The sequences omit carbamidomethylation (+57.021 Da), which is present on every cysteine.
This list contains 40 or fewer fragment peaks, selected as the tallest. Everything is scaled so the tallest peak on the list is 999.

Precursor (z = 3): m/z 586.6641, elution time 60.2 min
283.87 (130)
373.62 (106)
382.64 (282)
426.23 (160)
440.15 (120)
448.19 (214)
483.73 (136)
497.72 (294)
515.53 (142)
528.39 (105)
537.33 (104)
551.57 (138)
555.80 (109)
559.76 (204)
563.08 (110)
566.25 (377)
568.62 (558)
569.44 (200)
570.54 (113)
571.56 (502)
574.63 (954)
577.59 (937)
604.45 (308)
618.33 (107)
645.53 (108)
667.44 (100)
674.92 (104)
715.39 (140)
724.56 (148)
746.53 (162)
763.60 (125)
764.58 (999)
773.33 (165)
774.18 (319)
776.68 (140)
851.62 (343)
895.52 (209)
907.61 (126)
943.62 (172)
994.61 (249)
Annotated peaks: 566.25 is y6+, 283.87 is y6++, 667.44 is y7+ +T, 764.58 is y8+ +P, 426.23 is y9++ +S, 577.59 is y12++ +TAM, 604.45 is b6+, 776.68 is b8+ +TA, 907.61 is b9+ +M, 994.61 is b10+ +S, 645.53 is b13++ +PTP, 774.18 is b16++ +AGE, 746.53 is y8-H2O+
Peptide matches:
  GK[Label:13C(6)15N(2)]VVLVTAMSPTPAGEGK[Label:13C(6)15N(2)]	90%
Modified residues: a heavy SILAC label on K2 and a heavy SILAC label on K18
Elemental formula: C64[13C]12H132N16[15N]4O24S
Calculated mass: 1756.9728 Da
Error: -1.3 ppm
Share of listed intensity explained: 41%
From protein: Formate--tetrahydrofolate ligase (fhs, A6QHR5)
Residues: 54-71
Organism: Staphylococcus aureus
Order taken from the database: G1-V6, T7-A8, A14-E16, G17-K18

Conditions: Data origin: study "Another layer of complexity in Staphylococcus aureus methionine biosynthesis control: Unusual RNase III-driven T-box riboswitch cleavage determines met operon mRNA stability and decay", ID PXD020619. Sampled organism(s): Staphylococcus aureus subsp. aureus str. Newman. Enzyme used for proteolysis: trypsin. Which fragmentation method? CID. Fragment masses are of low resolution, good to about 0.5 m/z.